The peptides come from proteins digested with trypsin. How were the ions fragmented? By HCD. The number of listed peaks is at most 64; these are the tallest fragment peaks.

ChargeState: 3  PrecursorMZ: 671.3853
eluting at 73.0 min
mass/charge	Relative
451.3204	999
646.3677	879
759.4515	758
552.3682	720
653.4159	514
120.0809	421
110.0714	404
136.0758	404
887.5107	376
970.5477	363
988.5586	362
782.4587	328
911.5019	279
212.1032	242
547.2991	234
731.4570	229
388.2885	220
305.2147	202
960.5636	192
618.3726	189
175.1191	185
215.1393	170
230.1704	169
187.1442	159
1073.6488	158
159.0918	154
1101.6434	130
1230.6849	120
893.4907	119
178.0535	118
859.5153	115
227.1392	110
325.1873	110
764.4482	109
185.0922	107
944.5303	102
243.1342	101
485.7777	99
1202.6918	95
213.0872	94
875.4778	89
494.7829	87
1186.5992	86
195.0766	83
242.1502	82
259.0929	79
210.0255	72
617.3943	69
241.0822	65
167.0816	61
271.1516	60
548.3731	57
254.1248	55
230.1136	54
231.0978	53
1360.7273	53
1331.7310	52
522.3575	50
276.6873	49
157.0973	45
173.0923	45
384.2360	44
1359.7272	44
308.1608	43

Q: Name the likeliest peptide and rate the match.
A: NRLYVIQTLEETTK[TMTpro]
Conf.: 99%
Alternatives: none close

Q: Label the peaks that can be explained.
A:
m/z 136.0758: imm. Y
m/z 187.1442: internal-TL-CO
m/z 212.1032: internal-QT-H2O
m/z 213.0872: internal-ET-H2O
m/z 215.1393: internal-TL
m/z 230.1136: internal-QT
m/z 231.0978: internal-ET
m/z 241.0822: internal-EE-H2O
m/z 242.1502: internal-IQ
m/z 243.1342: internal-LE
m/z 254.1248: b2-NH3
m/z 259.0929: internal-EE
m/z 271.1516: b2
m/z 276.6873: y2²⁺
m/z 305.2147: tag ion
m/z 384.2360: b3
m/z 451.3204: y1
m/z 485.7777: b8-H2O²⁺
m/z 494.7829: b8²⁺
m/z 547.2991: b4
m/z 552.3682: y2
m/z 618.3726: a5
m/z 646.3677: b5
m/z 653.4159: y3
m/z 731.4570: a6
m/z 759.4515: b6
m/z 764.4482: y4-H2O
m/z 782.4587: y4
m/z 859.5153: a7
m/z 887.5107: b7
m/z 893.4907: y5-H2O
m/z 911.5019: y5
m/z 960.5636: a8
m/z 970.5477: b8-H2O
m/z 988.5586: b8
m/z 1073.6488: a9
m/z 1101.6434: b9
m/z 1202.6918: a10
m/z 1230.6849: b10
m/z 1331.7310: a11
m/z 1359.7272: b11
m/z 1360.7273: b11 M+1

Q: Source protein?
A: TBC1 domain family member 8B (Tbc1d8b, A3KGB4, Mus musculus), residues 767 to 780.

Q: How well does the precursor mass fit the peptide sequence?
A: That is an error of +3.3 ppm, since the calculated m/z is 671.3831.

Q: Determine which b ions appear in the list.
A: b2, b3, b4, b5, b6, b7, b8, b9, b10 and b11.

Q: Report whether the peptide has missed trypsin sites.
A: 1 found, after R2.